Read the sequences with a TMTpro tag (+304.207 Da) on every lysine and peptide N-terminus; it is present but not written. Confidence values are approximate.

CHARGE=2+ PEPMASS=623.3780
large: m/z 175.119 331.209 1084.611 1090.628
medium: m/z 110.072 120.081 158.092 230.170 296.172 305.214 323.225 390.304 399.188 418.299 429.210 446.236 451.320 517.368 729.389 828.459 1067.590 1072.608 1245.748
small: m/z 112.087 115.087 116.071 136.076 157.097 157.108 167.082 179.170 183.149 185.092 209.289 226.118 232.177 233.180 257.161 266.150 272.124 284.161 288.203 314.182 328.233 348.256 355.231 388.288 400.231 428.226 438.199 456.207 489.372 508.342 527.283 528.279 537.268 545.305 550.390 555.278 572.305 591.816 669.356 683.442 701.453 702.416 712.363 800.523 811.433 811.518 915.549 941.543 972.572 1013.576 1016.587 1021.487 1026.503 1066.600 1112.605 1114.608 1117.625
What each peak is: 175.119 (y1 +R), 331.209 (y3 +GV), 446.236 (y4 +N[Deamidated]), 545.305 (y5 +V), 729.389 (y7 +PS), 828.459 (y8 +V), 418.299 (b1 +L), 517.368 (b2 +V), 701.453 (b4 +PS), 800.523 (b5 +V), 915.549 (b6 +N[Deamidated]), 972.572 (b7 +G), 157.108 (y1-H2O), 158.092 (y1-NH3), 257.161 (y2-NH3), 314.182 (y3-NH3), 428.226 (y4-H2O), 429.210 (y4-NH3), 528.279 (y5-NH3), 712.363 (y7-NH3), 811.433 (y8-NH3), 683.442 (b4-H2O), 390.304 (a1), 489.372 (a2), 1245.748 (prec), 157.097 (int GV), 167.082 (int PS-H2O), 185.092 (int PS), 266.150 (int VPS-H2O), 272.124 (int VN[Deamidated]G), 284.161 (int VPS), 399.188 (int PSVN[Deamidated]), 456.207 (int PSVN[Deamidated]G), 555.278 (int PSVN[Deamidated]GV), 112.087 (immonium R-NH3), 305.214 (whole tag)
Putative peptide: LVPSVN[Deamidated]GVR, probability 0.99
Mods: deamidation on N6; Elemental formula: C49[13C]7H97N13[15N]2O16; Matched intensity: 62%; Bond coverage: 7 of 8; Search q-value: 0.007; Protein's organism: Homo sapiens

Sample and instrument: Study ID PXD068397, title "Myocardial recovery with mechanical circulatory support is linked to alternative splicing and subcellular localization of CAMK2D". The sample derives from Homo sapiens. The peptides come from proteins digested with trypsin. Data were collected on Q Exactive HF-X. Peaks come from MaxQuant's processed lists, in which most multiply charged fragments are given as 1+.